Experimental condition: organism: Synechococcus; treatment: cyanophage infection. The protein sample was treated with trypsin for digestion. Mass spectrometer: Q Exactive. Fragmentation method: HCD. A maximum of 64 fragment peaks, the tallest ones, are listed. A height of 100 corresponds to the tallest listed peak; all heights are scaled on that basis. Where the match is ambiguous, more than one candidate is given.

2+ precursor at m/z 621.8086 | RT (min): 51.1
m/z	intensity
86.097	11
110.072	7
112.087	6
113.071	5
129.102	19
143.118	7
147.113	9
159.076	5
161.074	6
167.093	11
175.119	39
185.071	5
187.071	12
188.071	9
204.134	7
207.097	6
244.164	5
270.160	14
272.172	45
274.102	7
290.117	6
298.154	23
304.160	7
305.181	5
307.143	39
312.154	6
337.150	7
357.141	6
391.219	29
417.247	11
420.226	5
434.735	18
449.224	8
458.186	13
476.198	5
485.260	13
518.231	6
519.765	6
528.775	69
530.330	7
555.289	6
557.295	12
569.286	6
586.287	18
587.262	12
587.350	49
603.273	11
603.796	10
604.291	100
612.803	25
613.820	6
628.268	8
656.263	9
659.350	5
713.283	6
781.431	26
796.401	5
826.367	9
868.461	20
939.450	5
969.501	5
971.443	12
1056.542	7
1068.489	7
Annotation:
  175.119 y1+
  304.160 y2+
  417.247 y3+
  530.330 y4+
  587.350 y5+
  781.431 y6+
  391.219 y6++
  868.461 y7+
  434.735 y7++
  969.501 y8+
  485.260 y8++
  1056.542 y9+
  528.775 y9++
  586.287 y10++
  187.071 b2+
  274.102 b3+
  656.263 b6+
  713.283 b7+
  826.367 b8+
  939.450 b9+
  1068.489 b10+
  519.765 y9-H2O++
  159.076 a2+
  628.268 a6+
  612.803 parent-H2O++
  86.097 immonium L/I
  110.072 immonium H
  112.087 immonium R-NH3
Plausible peptides:
1) ADSTSH[Carbamidomethyl]GIIER (0.90)
PTMs: carbamidomethylation on H6
Molecular formula: C50H83N17O20
Monoisotopic mass: 1241.6000 Da
Error: +2.1 ppm
Cleavages seen: 10 of 10
Order not fixed by the main ion series: none